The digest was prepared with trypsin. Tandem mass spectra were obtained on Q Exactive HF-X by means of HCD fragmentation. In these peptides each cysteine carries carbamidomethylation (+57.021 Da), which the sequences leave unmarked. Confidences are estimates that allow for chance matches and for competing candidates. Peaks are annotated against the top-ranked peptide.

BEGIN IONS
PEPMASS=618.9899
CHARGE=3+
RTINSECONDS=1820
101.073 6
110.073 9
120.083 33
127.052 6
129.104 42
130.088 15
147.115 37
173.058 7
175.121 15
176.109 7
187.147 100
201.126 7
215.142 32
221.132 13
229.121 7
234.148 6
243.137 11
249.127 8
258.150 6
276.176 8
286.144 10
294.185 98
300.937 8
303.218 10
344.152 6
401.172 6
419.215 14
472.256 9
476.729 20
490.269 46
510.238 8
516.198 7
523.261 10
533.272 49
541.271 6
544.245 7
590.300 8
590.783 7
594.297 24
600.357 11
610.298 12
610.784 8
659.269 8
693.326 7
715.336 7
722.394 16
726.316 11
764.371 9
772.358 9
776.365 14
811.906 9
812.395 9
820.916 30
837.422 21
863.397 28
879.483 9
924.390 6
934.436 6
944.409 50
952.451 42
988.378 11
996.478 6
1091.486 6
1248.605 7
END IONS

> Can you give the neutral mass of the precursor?
1853.948 Da, calculated as (m/z − 1.00728) × 3.

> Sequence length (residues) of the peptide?
A total of 18 residues.

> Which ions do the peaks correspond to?
y1 +K: 147.115
y2 +S: 234.148
y5 +NNQ: 590.300
y7 +GE: 776.365
y8 +S: 863.397
y12: 1248.605
y15^2 +AAH: 764.371
y16^2 +I: 820.916
b2 +TI: 215.142
b9: 879.483
y1-18: 129.104
y1-17: 130.088
y16-18^2: 811.906
y16-17^2: 812.395
a2: 187.147
int. ISG: 258.150
imm(Q): 101.073
imm(H): 110.073

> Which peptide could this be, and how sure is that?
TIIAAHNGTISGENNQSK
Probability correct: 0.99

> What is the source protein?
histidine kinase (CKN69_03190, A0A7Z8CZS7, Carnobacterium divergens), residues 870 to 887.

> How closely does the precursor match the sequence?
m/z calculated: 618.9817. Resulting error: +13.3 ppm.